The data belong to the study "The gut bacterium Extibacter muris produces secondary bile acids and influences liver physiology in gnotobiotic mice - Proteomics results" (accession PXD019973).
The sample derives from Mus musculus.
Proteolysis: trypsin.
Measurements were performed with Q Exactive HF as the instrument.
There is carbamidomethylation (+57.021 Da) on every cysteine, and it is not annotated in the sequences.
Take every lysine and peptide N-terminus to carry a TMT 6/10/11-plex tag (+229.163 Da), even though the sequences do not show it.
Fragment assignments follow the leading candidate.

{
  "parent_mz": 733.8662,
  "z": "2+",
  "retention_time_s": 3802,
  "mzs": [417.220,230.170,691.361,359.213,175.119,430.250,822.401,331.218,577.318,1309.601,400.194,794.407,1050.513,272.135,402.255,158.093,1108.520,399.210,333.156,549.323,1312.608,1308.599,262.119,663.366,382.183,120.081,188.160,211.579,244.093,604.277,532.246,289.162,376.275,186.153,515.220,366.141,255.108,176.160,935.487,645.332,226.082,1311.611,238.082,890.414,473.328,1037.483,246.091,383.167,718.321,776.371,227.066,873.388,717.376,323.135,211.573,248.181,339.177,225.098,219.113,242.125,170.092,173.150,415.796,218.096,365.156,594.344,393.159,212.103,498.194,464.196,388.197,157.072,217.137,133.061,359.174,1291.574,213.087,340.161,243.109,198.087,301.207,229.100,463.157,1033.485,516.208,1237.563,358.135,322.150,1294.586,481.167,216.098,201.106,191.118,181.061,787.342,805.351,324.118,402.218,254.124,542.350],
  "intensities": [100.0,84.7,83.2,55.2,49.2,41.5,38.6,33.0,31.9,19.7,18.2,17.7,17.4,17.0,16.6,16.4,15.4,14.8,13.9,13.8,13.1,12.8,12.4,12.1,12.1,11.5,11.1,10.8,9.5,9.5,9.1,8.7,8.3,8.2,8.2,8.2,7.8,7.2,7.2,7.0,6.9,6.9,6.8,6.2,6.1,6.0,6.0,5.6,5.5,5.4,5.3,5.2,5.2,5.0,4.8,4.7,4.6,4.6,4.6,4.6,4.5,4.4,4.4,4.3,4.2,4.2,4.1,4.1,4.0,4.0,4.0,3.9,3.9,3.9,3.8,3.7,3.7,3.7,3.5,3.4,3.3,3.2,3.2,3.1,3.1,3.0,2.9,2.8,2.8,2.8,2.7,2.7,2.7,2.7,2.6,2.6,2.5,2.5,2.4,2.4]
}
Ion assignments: {"417.220": "y3", "230.170": "cleaved tag", "691.361": "b4", "359.213": "b1", "175.119": "y1", "430.250": "b2", "822.401": "b5", "331.218": "a1", "577.318": "b3", "400.194": "y3-NH3", "794.407": "a5", "1050.513": "b7", "272.135": "y2-NH3", "402.255": "a2", "158.093": "y1-NH3", "1108.520": "y9", "399.210": "y3-H2O", "333.156": "AFN internal", "549.323": "a3", "262.119": "FN internal", "663.366": "a4", "120.081": "imm. F", "244.093": "DQ internal", "532.246": "y4", "289.162": "y2", "515.220": "y4-NH3", "935.487": "b6", "645.332": "y5", "890.414": "y7", "1037.483": "y8", "246.091": "NM internal", "776.371": "y6", "873.388": "y7-NH3", "219.113": "AF internal", "218.096": "NM-CO internal", "393.159": "FNM internal", "464.196": "AFNM internal", "359.174": "NMI internal", "243.109": "QN internal", "1033.485": "b7-NH3", "358.135": "DQN internal", "216.098": "DQ-CO internal", "191.118": "AF-CO internal"}
Assignment: EAFNMIDQNR
Probability correct: 0.99
Modifications: only the fixed ones
Monoisotopic mass: 1465.7187 Da
Share of listed intensity explained: 73%
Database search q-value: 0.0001
Residues whose order the peaks leave open: none